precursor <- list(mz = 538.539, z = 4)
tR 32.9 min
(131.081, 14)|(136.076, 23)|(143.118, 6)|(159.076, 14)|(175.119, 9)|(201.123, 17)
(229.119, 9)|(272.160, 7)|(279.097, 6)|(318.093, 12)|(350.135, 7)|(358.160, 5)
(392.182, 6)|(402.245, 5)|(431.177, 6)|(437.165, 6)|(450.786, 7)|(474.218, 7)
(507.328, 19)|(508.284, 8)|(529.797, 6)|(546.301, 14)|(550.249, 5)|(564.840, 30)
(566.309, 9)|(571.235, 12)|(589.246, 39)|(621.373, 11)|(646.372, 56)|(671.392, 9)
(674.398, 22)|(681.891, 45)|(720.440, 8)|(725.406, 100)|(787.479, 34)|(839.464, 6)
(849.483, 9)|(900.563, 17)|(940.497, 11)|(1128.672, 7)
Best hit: TGLSDDISAYDLILKNKER
Match confidence: firm, 99%
Modifications: none
Elemental formula: C93H155N25O33
Intensity explained: 87%
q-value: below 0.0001
Protein match: Type III restriction protein res subunit (Amuc_1522, B2ULF6)
Stretches of unproven order: T1-G2, S4-D5, N16-E18
Fragment matches:
mz,ion
131.081,a2
136.076,imm(Y)
159.076,b2
175.119,y1
201.123,int(LS)
229.119,int(DI)
272.160,b3
279.097,int(YD)
318.093,int(SDD)
350.135,int(AYD)
392.182,int(YDL)
431.177,int(LSDD)
437.165,int(SAYD)
450.786,y7++
474.218,b5
507.328,y8++
546.301,y4
564.840,y9++
571.235,b6-H2O
589.246,b6
646.372,y10++
674.398,y5
681.891,y11++
725.406,y12++
787.479,y6
839.464,y14++
900.563,y7
940.497,y16++
1128.672,y9

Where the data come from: The biological source of the sample is Akkermansia muciniphila ATCC BAA-835. Sample details: strain: MucT (ATCC BAA-835); material: cells; medium: basal medium; treatment: vehicle control; time: 12 h. The protease used was trypsin. Fragmentation: HCD; instrument: Orbitrap Exploris 480.